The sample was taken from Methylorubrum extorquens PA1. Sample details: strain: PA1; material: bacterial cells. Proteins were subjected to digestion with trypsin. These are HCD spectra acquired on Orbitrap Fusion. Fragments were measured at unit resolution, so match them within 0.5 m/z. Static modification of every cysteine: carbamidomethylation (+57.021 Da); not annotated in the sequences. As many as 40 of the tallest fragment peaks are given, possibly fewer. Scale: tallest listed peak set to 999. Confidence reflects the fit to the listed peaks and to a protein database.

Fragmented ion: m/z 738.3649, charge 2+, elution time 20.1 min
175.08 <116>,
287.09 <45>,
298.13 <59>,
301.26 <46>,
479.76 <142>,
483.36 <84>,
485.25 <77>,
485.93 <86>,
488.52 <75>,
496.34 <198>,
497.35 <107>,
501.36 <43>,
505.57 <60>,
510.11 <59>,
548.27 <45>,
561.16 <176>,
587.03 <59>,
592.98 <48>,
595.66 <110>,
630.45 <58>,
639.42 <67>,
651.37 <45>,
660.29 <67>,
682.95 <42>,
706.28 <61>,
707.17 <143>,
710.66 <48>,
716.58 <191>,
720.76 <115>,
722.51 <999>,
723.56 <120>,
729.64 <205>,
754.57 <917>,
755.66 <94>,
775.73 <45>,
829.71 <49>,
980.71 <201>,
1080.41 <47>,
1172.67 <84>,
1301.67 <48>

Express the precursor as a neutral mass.
1474.715 Da, obtained as 2 × (m/z − 1.00728).

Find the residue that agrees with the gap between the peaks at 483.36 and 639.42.
Spacing 156.06 -> arginine (R), residue mass 156.10.

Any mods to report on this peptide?
No, none to report.

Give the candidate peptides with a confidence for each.
1. TGQPVRDPEYGTR (99%)

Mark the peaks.
722.51: y6
754.57: b7
729.64: precursor-H2O²⁺
980.71: b9
496.34: y4
723.56: y6 13C
175.08: y1
595.66: y10²⁺
755.66: b7 13C
483.36: b5
1172.67: y10-NH3 or a11
488.52: y8-H2O²⁺
639.42: b6
1301.67: b12
287.09: b3

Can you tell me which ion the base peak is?
The peak at m/z 722.51 is assigned to y6, which represents the last 6 residues (PEYGTR), charge 1+.

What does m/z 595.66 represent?
That peak, m/z 595.66, is y10²⁺: the last 10 residues (PVRDPEYGTR), charge 2+.

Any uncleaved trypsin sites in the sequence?
Missed after R6; count 1.